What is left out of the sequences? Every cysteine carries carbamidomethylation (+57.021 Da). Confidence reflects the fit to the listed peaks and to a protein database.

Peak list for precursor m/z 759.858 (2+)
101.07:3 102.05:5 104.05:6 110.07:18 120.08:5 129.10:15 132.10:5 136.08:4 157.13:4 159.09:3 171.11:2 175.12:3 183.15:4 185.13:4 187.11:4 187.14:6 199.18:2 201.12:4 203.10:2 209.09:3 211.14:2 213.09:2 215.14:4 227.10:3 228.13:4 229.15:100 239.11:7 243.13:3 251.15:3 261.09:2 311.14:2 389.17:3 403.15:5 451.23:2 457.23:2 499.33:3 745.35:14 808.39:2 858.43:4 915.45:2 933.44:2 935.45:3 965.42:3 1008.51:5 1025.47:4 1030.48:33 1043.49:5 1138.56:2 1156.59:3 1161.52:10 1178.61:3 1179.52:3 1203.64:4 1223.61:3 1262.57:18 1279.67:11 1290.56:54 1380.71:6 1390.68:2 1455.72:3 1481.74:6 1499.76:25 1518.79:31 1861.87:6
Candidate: TLDRSGDLGDMEPL - secure
Molecular formula: C62H103N17O25S | Theoretical neutral mass: 1517.7032 Da | Explained intensity: 53% | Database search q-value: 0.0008 | From protein: Catenin delta-1 (Ctnnd1, P30999) | Position in protein: 916-929 | Protein's organism: Mus musculus | Order taken from the database: T1-L2, D3-D7
Interpreted peaks:
- 132.10: y1 +L
- 229.15: y2 +P
- 215.14: b2 +TL
- 745.35: b7
- 858.43: b8 +L
- 915.45: b9 +G
- 1030.48: b10 +D
- 1161.52: b11 +M
- 1290.56: b12 +E
- 211.14: y2-H2O
- 187.14: a2
- 1262.57: a12
- 171.11: internal-LG
- 209.09: internal-EP-H2O
- 227.10: internal-EP
- 261.09: internal-ME
- 102.05: Imm-E
- 104.05: Imm-M

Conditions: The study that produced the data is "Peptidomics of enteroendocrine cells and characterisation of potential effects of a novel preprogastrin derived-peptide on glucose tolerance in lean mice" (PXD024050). Derived from Mus musculus. These peptides were analyzed without prior protease digestion. Instrument = Q Exactive.